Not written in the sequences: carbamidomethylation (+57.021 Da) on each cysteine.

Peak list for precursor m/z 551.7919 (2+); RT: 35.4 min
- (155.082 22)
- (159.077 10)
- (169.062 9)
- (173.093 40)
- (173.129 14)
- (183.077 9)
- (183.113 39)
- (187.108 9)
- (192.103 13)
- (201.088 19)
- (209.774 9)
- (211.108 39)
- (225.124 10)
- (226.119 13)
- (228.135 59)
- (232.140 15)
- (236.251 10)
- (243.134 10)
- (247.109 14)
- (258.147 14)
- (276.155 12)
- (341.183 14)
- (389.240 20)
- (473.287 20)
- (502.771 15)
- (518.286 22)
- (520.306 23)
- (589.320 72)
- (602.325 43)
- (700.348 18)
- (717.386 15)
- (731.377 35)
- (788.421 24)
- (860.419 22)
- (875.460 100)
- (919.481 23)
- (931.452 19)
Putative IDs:
* LNSAQAELEK, 99%
Chemical formula: C46H79N13O18
Share of listed intensity explained: 56%
Source protein: DUF2061 domain-containing protein (THAPSDRAFT_6483, B8C4G0)
Protein positions: 809-818
Residues the ladder does not order: L1-N2, E9-K10
Explained peaks:
mz,ion
276.16,y2
389.24,y3
518.29,y4
589.32,y5
717.39,y6
788.42,y7
875.46,y8
228.14,b2
258.15,y2-H2O
700.35,y6-NH3
211.11,b2-NH3
159.08,internal SA
173.09,internal AE-CO
183.08,internal AE-H2O
201.09,internal AE
225.12,internal EL-H2O
243.13,internal EL

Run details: Experimental condition: organism: Thalassiosira pseudonana; strain: CCMP1335; material: whole cells; treatment: cobalt added (no zinc); time: log phase; medium: EDTA-buffered trace metal seawater medium. The digest was prepared with trypsin. Spectra were acquired on Q Exactive.